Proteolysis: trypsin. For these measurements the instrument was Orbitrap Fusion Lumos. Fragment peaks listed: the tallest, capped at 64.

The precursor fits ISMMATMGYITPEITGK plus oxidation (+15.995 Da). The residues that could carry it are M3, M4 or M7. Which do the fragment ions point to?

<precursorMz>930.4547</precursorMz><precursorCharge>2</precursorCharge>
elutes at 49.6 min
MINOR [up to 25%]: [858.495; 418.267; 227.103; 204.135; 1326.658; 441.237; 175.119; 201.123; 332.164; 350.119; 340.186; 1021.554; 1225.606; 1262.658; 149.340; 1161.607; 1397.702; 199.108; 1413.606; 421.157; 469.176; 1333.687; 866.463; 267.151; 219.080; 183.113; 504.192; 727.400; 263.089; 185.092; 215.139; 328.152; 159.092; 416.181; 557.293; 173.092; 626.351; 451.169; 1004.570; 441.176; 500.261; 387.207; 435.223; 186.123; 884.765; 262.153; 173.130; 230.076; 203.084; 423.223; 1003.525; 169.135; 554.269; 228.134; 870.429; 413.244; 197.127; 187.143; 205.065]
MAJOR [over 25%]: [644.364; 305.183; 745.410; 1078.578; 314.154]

M7 fits y11 at 1225.606, y12 at 1326.658 and y13 at 1397.702; the alternative, M4, fails to. Modification at M7 explains b3 at 332.164, y11 at 1225.606 and y12 at 1326.658; modification at M3 does not. So it is M7: ISMMATM[Oxidation]GYITPEITGK.

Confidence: 99%
What each peak is:
173.092: internal-AT
173.130: a2
183.113: b2-H2O
186.123: y2-H2O
187.143: internal-IT-CO
197.127: internal-IT-H2O
199.108: internal-TP
201.123: b2
203.084: internal-MA
204.135: y2
205.065: internal-M[Oxidation]G
215.139: internal-IT
219.080: internal-SM
227.103: internal-PE
263.089: internal-MM
305.183: y3
314.154: b3-H2O
328.152: internal-TPE
332.164: b3
340.186: internal-PEI
350.119: internal-SMM
418.267: y4
421.157: internal-SMMA
435.223: internal-GYIT
441.237: internal-ITPE
451.169: internal-MATM[Oxidation]
469.176: internal-TM[Oxidation]GY
626.351: y6-H2O
644.364: y6
727.400: y7-H2O
745.410: y7
858.495: y8
1021.554: y9
1078.578: y10
1225.606: y11
1262.658: y12-CH4SO
1326.658: y12
1397.702: y13